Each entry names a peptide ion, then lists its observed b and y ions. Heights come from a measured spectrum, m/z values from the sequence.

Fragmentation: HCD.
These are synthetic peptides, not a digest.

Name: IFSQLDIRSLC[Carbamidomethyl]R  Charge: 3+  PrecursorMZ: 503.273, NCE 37
175.1190 15 y1
261.1598 6 b2
335.1496 2 y2
346.1870 2 y5²⁺
402.7291 100 y6²⁺
448.2337 2 y3
460.2426 5 y7²⁺
516.7845 5 y8²⁺
535.2657 12 y4
580.8138 7 y9²⁺
624.3299 100 y10²⁺
697.8641 56 y11²⁺
804.4509 1 y6

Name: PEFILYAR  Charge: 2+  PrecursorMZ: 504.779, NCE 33
175.1190 8 y1
227.1026 53 b2
246.1561 4 y2
374.1711 23 b3
409.2194 15 y3
487.2551 4 b4
522.3035 39 y4
635.3875 36 y5
782.4559 100 y6
911.4985 60 y7

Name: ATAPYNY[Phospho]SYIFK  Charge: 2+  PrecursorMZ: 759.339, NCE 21
294.1812 3 y2
637.7783 100 y9²⁺
673.2969 36 y10²⁺
723.8207 1 y11²⁺
1224.4973 1 b10
1274.5493 7 y9

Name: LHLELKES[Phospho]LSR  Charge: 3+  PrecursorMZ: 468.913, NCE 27
175.1190 4 y1
251.1503 96 b2
262.1510 8 y2
336.1416 1 y5²⁺
364.2343 14 b3
375.2350 12 y3
400.1891 8 y6²⁺
432.2529 8 b7²⁺
456.7311 22 y7²⁺
493.2769 19 b4
521.2524 12 y8²⁺
542.2334 8 y4
577.7945 100 y9²⁺
606.3610 12 b5
646.3239 12 y10²⁺
671.2760 5 y5
734.4559 1 b6
799.3710 7 y6
912.4550 7 y7

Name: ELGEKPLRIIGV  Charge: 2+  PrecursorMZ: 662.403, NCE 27
118.0863 3 y1
175.1077 6 y2
243.1339 5 b2
300.1554 5 b3
429.1980 14 b4
448.3080 12 y8²⁺
518.8111 11 b9²⁺
541.3400 33 y10²⁺
575.3531 24 b10²⁺
597.8821 26 y11²⁺
603.8639 8 b11²⁺
767.5138 100 y7
895.6088 11 y8
1081.6729 18 y10